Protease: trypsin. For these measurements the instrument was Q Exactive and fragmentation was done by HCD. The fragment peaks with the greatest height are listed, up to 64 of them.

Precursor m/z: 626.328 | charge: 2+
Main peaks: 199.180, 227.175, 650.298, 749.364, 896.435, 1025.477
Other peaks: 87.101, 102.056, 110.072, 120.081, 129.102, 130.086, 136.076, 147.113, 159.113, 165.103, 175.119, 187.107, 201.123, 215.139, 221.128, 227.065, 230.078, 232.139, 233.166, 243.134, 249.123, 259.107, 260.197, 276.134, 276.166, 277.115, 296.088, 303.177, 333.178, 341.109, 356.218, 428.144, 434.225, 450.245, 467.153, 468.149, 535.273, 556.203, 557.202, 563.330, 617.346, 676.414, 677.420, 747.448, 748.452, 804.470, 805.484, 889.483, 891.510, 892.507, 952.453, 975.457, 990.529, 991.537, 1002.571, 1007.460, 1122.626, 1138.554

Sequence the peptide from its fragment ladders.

The precursor at m/z 626.328, charge 2+, has a neutral mass of 1250.641 Da.

Reading from the C-terminal end, the y series starts at water plus a proton (19.018):
y1 147.113: +128.095 = K
y ion 333.178: +186.065 = a gap that could be W, or A + D, or E + G
y ion 434.225: +101.047 = T
y ion 535.273: +101.048 = T
y ion 650.298: +115.025 = D
y ion 749.364: +99.066 = V
y ion 896.435: +147.071 = F
y ion 1025.477: +129.042 = E
y ion 1138.554: +113.077 = L/I
Subtract the last y ion from the whole peptide (MH+): 113.09 = L/I

We read the b series from the N-terminus, starting from a proton (1.007):
b2 227.175: +226.168 = possibly L/I + L/I
b3 356.218: +129.043 = E

Reading, N- to C-terminus: LLEFVDTT<186.065>K (unresolved stretches are given as masses). Mass does not tell L from I, so L stands for either.

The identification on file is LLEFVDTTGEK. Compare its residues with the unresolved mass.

- GE: calculated 186.064, observed 186.065
Its calculated mass is 1250.639 Da, and the precursor gives 1250.641.

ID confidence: secure
Identified fragments: 102.056 imm E | 120.081 imm F | 129.102 y1-H2O | 130.086 y1-NH3 | 147.113 y1 | 199.180 a2 | 215.139 internal-LE-CO | 227.175 b2 | 243.134 internal-LE | 333.178 y3 | 356.218 b3 | 434.225 y4 | 535.273 y5 | 650.298 y6 | 749.364 y7 | 896.435 y8 | 1007.460 y9-H2O | 1025.477 y9 | 1138.554 y10